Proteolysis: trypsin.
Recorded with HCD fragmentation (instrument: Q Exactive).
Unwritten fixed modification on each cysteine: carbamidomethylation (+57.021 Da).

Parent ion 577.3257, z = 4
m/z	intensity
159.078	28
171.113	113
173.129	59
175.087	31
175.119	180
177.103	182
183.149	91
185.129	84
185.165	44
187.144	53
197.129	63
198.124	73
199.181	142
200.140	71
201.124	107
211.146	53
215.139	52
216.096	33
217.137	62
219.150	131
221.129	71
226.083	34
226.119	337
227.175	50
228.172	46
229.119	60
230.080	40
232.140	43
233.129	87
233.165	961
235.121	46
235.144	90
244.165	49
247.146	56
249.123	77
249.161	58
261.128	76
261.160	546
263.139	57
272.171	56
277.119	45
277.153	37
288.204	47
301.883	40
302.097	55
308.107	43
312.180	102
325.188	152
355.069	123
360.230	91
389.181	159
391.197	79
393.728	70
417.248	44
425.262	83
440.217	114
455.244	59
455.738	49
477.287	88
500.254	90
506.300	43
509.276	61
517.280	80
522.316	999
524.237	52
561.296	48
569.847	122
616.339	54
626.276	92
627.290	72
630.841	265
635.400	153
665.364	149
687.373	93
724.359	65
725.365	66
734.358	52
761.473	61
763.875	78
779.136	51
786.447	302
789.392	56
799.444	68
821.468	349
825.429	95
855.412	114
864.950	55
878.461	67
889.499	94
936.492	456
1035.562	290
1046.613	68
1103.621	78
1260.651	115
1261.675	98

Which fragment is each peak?
  171.11 int. VA
  175.12 y1
  183.15 int. IP-CO
  198.12 int. QP-CO
  211.15 int. IP
  219.15 int. FV-CO
  226.12 int. QP
  228.17 int. VK
  233.17 a2
  247.15 int. FV
  261.16 b2
  302.10 int. DGE
  312.18 y2
  325.19 int. PQV
  360.23 b3
  389.18 int. PYQ
  417.25 int. FVAV
  425.26 y3
  440.22 int. PQVD
  509.28 y9-H2O++
  517.28 int. KPYQ
  522.32 y4
  626.28 int. PQVDGE
  630.84 y11++
  635.40 y5
  821.47 y7
  936.49 y8
  1035.56 y9
  1046.61 b9

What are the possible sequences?
* LFVAVKPYQPQVDGEIPLHR (confidence 0.99)